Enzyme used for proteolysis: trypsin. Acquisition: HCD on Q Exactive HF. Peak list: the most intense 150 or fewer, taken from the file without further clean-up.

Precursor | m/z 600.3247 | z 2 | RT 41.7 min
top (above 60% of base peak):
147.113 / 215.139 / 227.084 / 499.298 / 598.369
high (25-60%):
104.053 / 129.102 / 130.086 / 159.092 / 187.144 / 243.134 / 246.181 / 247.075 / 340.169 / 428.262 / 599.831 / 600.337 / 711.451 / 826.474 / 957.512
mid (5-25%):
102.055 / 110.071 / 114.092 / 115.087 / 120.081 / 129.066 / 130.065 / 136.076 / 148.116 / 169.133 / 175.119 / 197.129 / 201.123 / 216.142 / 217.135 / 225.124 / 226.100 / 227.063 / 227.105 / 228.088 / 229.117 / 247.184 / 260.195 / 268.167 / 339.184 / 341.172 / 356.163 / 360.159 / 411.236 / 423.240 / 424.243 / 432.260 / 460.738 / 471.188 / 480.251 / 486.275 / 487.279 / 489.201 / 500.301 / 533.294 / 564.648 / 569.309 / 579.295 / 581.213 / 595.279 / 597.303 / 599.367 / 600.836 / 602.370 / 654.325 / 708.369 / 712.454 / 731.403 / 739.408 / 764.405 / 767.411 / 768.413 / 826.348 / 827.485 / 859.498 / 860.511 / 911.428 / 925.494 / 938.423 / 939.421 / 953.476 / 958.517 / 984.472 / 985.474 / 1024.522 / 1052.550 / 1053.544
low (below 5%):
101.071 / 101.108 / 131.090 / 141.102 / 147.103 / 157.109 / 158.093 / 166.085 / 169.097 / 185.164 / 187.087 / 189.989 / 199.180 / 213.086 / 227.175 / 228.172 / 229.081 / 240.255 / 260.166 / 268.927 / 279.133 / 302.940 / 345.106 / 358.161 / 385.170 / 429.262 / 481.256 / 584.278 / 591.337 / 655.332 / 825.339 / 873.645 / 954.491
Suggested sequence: EIMDLVAPVGR, probability 99%
Theoretical neutral mass: 1198.6380 Da; Intensity explained: 36%; Cleavages seen: 7 of 10; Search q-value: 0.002; Neutral mass: 1198.635 Da
Peaks accounted for: y(1) (175.119), y(4) (428.262), y(5) (499.298), y(6) (598.369), y(7) (711.451), y(8) (826.474), y(9) (957.512), b(2) (243.134), b(4) (489.201), y(1)-H2O (157.109), y(1)-NH3 (158.093), y(4)-NH3 (411.236), b(2)-H2O (225.124), b(3)-H2O (356.163), b(4)-H2O (471.188), b(5)-H2O (584.278), a(1) (102.055), a(2) (215.139), int(VAP) (268.167), int(IMD) (360.159), M immonium (104.053), a(2) iso1 (216.142), y(4) iso1 (429.262), y(5) iso1 (500.301), y(6) iso1 (599.367), y(7) iso1 (712.454), y(8) iso1 (827.485), y(9) iso1 (958.517)